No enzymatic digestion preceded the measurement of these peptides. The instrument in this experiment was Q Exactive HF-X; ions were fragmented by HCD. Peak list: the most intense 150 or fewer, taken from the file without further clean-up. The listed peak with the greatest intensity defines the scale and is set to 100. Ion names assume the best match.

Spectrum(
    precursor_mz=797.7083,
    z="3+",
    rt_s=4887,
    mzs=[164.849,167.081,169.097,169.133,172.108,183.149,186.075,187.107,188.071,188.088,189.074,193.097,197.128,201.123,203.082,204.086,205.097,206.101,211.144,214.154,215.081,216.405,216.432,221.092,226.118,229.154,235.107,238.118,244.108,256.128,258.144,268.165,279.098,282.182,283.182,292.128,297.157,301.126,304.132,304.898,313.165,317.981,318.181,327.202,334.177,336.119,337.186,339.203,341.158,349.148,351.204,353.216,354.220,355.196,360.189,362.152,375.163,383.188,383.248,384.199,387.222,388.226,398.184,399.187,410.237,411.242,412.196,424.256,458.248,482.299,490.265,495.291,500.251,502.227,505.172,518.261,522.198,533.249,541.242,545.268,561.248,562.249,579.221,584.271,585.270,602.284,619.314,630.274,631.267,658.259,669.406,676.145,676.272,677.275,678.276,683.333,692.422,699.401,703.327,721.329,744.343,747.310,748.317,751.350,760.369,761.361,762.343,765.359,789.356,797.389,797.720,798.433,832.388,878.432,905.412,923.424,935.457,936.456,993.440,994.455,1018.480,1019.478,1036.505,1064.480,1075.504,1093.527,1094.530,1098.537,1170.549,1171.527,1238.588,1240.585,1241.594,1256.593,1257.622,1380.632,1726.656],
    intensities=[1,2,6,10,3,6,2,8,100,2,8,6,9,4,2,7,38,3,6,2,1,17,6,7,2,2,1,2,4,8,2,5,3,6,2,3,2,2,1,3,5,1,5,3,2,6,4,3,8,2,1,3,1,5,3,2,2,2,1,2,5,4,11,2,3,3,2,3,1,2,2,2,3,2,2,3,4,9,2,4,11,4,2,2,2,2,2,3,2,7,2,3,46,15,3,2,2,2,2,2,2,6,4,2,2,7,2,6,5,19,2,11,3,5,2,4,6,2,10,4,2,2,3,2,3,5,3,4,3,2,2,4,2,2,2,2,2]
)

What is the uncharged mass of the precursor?
2390.103 Da, where the mass equals 3 times (m/z − 1.00728).

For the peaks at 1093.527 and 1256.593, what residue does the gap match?
The residue mass of tyrosine (Y) is 163.063, which matches the gap of 163.066.

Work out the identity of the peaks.
205.097: y1 +W
318.181: y2 +I
993.440: y8
1064.480: y9 +A
256.128: b3 +SAP
355.196: b4 +V
518.261: b5 +Y
923.424: b9
1036.505: b10 +L
1093.527: b11 +G
1256.593: b12 +Y
238.118: b3-H2O
337.186: b4-H2O
500.251: b5-H2O
905.412: b9-H2O
1238.588: b12-H2O
327.202: a4
490.265: a5
206.101: y1 M+1
1094.530: b11 M+1

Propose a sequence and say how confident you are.
SAPVYGQGYLGYAAPGWGYDIW
Assignment confidence: almost certain
Also possible: -

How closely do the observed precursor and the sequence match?
The theoretical value, m/z 797.7075, yields a relative error of +1.0 ppm.

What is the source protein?
Uncharacterized protein (HERILL_LOCUS4037, A0A7R8YPM6), residues 50 to 71.

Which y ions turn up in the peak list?
y1, y2, y8 and y9.

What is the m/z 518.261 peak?
m/z 518.261, ion b5, the first 5 residues (SAPVY), charge 1+.